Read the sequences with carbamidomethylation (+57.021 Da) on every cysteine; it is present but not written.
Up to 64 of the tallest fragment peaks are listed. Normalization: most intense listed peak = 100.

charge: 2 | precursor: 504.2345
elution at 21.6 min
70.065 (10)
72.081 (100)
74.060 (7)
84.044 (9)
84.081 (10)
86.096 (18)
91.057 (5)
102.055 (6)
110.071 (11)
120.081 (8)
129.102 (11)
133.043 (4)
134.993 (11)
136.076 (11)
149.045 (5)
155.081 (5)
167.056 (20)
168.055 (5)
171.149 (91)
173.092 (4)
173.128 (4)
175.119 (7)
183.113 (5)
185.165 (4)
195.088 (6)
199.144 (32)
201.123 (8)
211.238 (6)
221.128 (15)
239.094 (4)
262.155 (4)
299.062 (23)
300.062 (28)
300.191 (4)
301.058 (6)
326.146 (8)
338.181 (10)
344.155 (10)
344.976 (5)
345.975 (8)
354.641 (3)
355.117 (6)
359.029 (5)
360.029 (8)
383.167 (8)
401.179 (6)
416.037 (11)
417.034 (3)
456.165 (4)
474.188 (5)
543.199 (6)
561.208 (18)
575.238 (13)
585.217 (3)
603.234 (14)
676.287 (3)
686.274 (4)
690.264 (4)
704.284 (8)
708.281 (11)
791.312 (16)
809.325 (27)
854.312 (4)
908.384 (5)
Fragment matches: 344.16: y3, 401.18: y4, 561.21: y5, 708.28: y6, 354.64: y6(2+), 809.33: y7, 908.38: y8, 199.14: b2, 300.19: b3, 326.15: y3-18, 383.17: y4-18, 543.20: y5-18, 690.26: y6-18, 791.31: y7-18, 171.15: a2, 173.13: internal VT-28, 183.11: internal VT-18, 195.09: internal GH, 201.12: internal VT, 355.12: internal CGH, 456.17: internal CGHT, 72.08: immonium V, 74.06: immonium T, 110.07: immonium H, 120.08: immonium F, 133.04: immonium C(cam)
Potential peptides: {"VVTFCGHTS": 0.99}
PTMs: only the fixed ones | Calculated mass: 1006.4542 Da | Explained intensity: 56% | Cleavages seen: 6 of 8 | From protein: Complement C1q subcomponent subunit C (C1QC, P02747) | Protein positions: 189-197 | Taxon: Homo sapiens | Precursor neutral mass: 1006.454 Da | Order taken from the database: H7-S9

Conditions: The sample was prepared from Homo sapiens. Human aortic valve leaflets from heart transplant donors (controls) and from patients with calcific aortic valve disease, the latter split into noncalcified and calcified regions, were profiled by extracellular matrix proteomics to study hyalectan remodelling. This dataset holds the guanidine hydrochloride (core matrisome) extracts. Sample conditions: material: aortic valve leaflet; extract: 4 M guanidine hydrochloride extract (core matrisome), deglycosylated. Proteins were digested with trypsin. Fragmentation was carried out by HCD, with Q Exactive HF as the instrument.